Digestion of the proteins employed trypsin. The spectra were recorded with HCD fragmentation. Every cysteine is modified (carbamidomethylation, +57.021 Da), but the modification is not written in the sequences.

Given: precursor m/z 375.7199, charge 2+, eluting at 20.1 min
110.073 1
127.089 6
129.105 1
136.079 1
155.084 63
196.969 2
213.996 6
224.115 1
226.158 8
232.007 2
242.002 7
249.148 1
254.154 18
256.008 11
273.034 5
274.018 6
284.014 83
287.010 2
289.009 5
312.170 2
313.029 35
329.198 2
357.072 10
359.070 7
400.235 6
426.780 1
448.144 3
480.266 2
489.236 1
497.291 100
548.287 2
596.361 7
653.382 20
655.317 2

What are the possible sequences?
PGVPAGPR
Confidence: 99%

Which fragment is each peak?
mz,ion
127.089,a2
155.084,b2
226.158,a3
249.148,y5++
254.154,b3
312.170,y3-NH3
329.198,y3
400.235,y4
480.266,y5-NH3
497.291,y5
596.361,y6
653.382,y7

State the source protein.
Alpha-N-acetylgalactosaminide alpha-2,6-sialyltransferase 5 (ST6GALNAC5, Q9BVH7), residues 68 to 75.

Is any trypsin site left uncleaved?
The peptide contains none.

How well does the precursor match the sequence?
Computed m/z 375.7165, giving +9.1 ppm error.